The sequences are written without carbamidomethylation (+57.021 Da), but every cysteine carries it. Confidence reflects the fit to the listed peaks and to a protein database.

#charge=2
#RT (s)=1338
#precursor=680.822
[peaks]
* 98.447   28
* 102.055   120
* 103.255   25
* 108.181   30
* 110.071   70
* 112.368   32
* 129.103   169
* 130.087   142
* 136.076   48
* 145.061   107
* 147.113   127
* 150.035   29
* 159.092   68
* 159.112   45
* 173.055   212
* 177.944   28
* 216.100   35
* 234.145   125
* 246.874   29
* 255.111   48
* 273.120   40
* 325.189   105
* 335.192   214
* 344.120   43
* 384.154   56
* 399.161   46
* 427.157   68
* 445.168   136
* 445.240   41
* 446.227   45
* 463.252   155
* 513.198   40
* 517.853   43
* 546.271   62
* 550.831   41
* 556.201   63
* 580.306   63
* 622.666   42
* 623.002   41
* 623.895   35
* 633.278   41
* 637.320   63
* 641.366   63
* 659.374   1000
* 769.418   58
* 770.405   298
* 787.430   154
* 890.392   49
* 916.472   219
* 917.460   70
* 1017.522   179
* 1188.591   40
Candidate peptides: {"(+43.01)-EGNTEQPVQTSK": "99%"}
Mods: carbamylation on the N-terminus; Chemical formula: C54H89N17O24; Calculated mass: 1359.6266 Da; Explained intensity: 78%; Backbone bonds with an ion: 9 of 11; Protein match: REST corepressor 3 (RCOR3, Q9P2K3); Protein positions: 182-193; Species: Homo sapiens; Neutral mass: 1359.629 Da; Order not fixed by the main ion series: G2-N3, P7-V8
Peaks accounted for: 102.055: E immonium | 129.103: y1-H2O | 130.087: y1-NH3 | 145.061: a1 | 147.113: y1 | 173.055: b1 | 216.100: internal NT | 234.145: y2 | 255.111: internal GNT-H2O | 273.120: internal GNT | 325.189: internal QPV | 335.192: y3 | 344.120: b3 | 427.157: b4-H2O | 445.168: b4 | 445.240: y4-H2O | 446.227: y4-NH3 | 463.252: y4 | 556.201: b5-H2O | 641.366: y6-H2O | 659.374: y6 | 769.418: y7-H2O | 770.405: y7-NH3 | 787.430: y7 | 916.472: y8 | 1017.522: y9 | 1188.591: y11

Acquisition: Biological source: Homo sapiens. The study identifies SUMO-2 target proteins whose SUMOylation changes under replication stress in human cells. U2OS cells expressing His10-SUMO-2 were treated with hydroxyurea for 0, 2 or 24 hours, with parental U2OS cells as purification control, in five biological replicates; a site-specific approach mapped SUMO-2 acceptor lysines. Sample conditions: strain: U2OS; treatment: untreated; time: 0 h; extract: His10-SUMO-2 conjugate purification (denaturing). Proteins were subjected to digestion with trypsin. The spectra were recorded with HCD fragmentation.